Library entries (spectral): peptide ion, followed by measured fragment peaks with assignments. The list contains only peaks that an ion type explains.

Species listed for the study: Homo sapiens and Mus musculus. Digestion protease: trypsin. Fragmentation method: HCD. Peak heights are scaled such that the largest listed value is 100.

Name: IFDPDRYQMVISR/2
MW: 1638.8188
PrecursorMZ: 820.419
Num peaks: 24
112.087 1 R-NH3 immonium
120.081 12 F immonium
136.076 5 Y immonium
175.119 8 y1
201.123 2 internal IS
213.088 3 internal DP
233.165 3 a2
245.124 2 y2-NH3
358.206 2 y3-NH3
526.787 12 y8^2
623.822 2 y10-H2O^2
624.316 5 y10-NH3^2
632.827 100 y10^2
681.824 2 y11-NH3^2
690.344 2 y11^2
811.410 6 precursor-H2O^2
811.904 7 precursor-NH3^2
896.455 3 y7
1150.557 1 y9-NH3
1166.540 2 b9
1247.597 4 b10-H2O
1265.584 3 b10
1362.643 2 y11-NH3
1465.715 2 b12
Confidence: confident, 99%

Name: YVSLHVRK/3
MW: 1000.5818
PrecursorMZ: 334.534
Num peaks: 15
110.071 19 H immonium
112.087 12 R-NH3 immonium
129.102 19 y1-H2O
130.086 9 y1-NH3
136.076 100 Y immonium
147.113 13 y1
235.144 19 a2
270.174 27 y4^2
326.717 10 y5^2
370.233 37 y6^2
402.282 11 y3
419.765 16 y7^2
539.342 18 y4
652.429 9 y5
739.459 10 y6
Confidence: confident, 99%

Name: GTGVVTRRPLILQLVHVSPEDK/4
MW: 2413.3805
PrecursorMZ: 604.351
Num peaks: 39
110.071 74 H immonium
129.102 32 y1-H2O
130.086 19 y1-NH3
147.113 30 y1
157.097 5 internal GV
159.076 4 b2
185.092 4 internal SP
209.139 6 internal VH-CO
227.102 5 internal PE
237.134 6 internal VH
262.140 39 y2
342.129 11 internal PED
406.201 29 y7^2
414.247 8 b8^2
429.164 6 internal SPED
455.735 4 y8^2
488.234 18 y4
575.266 34 y5
581.025 27 b16^3
599.854 6 precursor-H2O^4
600.100 10 precursor-NH3^4
600.352 6 precursor-NH3^4+i
614.045 6 b17^3
632.398 12 b12^2
643.059 26 b18^3
674.334 25 y6
675.413 4 b19^3
696.427 42 b13^2
718.422 24 b20^3
752.969 55 b14^2
756.766 24 b21^3
802.503 100 b15^2
811.393 27 y7
871.034 25 b16^2
910.464 4 y8
920.573 9 b17^2
955.074 5 b18-H2O^2
955.571 6 b18-NH3^2
964.086 10 b18^2
Confidence: confident, 99%

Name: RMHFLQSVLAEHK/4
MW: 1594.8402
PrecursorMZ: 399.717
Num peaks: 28
110.071 64 H immonium
112.087 9 R-NH3 immonium
120.081 73 F immonium
129.102 100 y1-H2O
130.086 27 y1-NH3
147.112 52 y1
157.134 21 internal LA-CO
159.112 12 internal SV-CO
185.128 8 internal LA
187.108 8 internal SV
242.150 7 internal LQ
249.098 9 internal EH-H2O
266.163 12 y2-H2O
267.108 8 internal EH
284.171 30 y2
286.643 21 b4^2
299.168 7 y5^2
329.184 9 internal LQS
343.184 21 b5^2
407.214 37 b6^2
425.210 24 b3
441.723 40 b7-H2O^2
450.727 23 b7^2
484.250 40 y4
572.285 18 b4
597.339 29 y5
668.333 9 b5-NH3
685.353 34 b5
Confidence: confident, 99%

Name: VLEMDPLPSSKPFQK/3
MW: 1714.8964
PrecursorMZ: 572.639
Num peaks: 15
120.080 15 F immonium
129.102 20 y1-H2O
130.086 7 y1-NH3
147.113 17 y1
185.165 63 a2
213.160 26 b2
373.186 12 internal PFQ
459.756 35 y8^2
519.294 21 y4
564.823 19 y10^2
622.335 9 y11^2
752.377 10 y13^2
821.456 10 y7
918.504 100 y8
1128.640 19 y10
Confidence: confident, 99%